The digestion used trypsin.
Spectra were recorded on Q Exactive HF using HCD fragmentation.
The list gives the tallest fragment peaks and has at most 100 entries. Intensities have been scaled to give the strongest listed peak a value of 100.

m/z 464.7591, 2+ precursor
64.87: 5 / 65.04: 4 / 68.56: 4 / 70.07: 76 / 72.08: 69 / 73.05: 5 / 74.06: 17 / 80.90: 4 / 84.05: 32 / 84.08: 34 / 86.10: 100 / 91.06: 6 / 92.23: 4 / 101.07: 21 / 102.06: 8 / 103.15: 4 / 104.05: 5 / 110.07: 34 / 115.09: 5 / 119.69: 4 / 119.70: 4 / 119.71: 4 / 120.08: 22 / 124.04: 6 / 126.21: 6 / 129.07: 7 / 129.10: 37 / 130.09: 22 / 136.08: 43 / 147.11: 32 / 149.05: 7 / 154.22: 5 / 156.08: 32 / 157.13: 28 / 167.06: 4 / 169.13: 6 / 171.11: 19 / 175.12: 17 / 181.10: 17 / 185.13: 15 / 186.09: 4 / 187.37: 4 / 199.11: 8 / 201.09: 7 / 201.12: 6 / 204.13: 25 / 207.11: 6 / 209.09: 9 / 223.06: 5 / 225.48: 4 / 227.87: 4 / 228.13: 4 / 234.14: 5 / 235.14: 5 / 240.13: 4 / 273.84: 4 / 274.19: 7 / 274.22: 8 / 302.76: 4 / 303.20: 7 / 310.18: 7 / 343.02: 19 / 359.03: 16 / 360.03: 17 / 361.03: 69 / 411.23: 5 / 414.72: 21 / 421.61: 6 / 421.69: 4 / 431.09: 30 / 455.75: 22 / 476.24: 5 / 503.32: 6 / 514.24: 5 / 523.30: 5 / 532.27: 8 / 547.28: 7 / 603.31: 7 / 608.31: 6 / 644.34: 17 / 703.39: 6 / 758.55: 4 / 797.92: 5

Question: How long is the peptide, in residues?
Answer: 9 residues.

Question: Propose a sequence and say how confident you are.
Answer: QPAESIVGK (98%)

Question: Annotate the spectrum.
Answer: y1 = 147.11, y2 = 204.13, y3 = 303.20, y5 = 503.32, y7 = 703.39, y1-H2O = 129.10, y1-NH3 = 130.09, b2-NH3 = 209.09, b6-H2O = 608.31, a1 = 101.07, prec-H2O++ = 455.75, imm(P) = 70.07, imm(V) = 72.08, imm(E-H2O) = 84.05, imm(K-NH3) = 84.08, imm(L/I) = 86.10, imm(E) = 102.06